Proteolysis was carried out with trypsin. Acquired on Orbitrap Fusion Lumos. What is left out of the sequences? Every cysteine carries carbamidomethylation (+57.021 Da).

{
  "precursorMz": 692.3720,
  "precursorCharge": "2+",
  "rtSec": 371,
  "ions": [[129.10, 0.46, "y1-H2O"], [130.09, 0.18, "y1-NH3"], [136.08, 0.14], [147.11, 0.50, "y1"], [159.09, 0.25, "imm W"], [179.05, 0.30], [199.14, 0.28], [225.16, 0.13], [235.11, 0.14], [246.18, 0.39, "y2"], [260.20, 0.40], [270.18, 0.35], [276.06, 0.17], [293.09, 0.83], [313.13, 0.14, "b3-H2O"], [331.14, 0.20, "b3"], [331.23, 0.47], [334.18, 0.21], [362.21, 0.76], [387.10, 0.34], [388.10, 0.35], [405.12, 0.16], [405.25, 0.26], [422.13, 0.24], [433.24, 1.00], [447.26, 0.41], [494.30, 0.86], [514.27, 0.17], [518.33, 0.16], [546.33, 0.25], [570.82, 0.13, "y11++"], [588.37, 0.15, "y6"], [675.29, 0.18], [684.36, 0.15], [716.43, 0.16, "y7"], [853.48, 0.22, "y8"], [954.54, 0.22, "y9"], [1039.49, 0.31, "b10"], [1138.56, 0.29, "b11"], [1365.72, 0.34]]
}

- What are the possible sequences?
  - WGSVTHQSVGVVK	near certain, 99%

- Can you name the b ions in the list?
  b3, b10 and b11.